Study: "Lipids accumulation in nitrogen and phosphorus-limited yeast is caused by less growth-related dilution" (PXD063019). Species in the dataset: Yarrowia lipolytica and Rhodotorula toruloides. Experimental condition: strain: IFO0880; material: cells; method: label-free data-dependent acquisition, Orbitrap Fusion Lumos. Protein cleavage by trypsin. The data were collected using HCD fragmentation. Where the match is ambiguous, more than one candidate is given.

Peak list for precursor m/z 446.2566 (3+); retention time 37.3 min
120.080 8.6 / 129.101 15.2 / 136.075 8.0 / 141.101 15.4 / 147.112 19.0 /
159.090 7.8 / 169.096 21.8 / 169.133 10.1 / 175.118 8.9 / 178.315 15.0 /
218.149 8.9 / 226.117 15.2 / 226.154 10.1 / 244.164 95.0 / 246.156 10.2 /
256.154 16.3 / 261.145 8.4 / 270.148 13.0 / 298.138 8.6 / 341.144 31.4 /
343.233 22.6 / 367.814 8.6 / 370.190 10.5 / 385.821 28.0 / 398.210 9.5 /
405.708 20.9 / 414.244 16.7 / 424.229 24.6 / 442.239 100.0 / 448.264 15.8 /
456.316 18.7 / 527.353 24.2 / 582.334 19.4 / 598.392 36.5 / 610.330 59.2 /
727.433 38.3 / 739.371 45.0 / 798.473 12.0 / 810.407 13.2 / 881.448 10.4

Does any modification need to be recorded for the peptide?
No.

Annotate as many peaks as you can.
mz,ion
147.112,y_1+ +K
244.164,y_2+ +P
343.233,y_3+ +V
456.316,y_4+ +L
527.353,y_5+ +A
598.392,y_6+ +A
727.433,y_7+ +E
798.473,y_8+ +A
448.264,y_9++ +P
442.239,b_4+
270.148,b_5++ +P
610.330,b_6+ +A
739.371,b_7+ +E
370.190,b_7++
810.407,b_8+ +A
405.708,b_8++
881.448,b_9+ +A
129.101,y_1-H2O+
226.154,y_2-H2O+
424.229,b_4-H2O+
261.145,b_5-H2O++
414.244,a_4+
582.334,a_6+
141.101,internal-PA-CO
169.096,internal-PA
298.138,internal-PAE

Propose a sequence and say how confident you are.
RPSTPAEAALVPK - 99%

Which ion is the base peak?
m/z 442.239 = b_4+; the first 4 residues (RPST), charge 1+.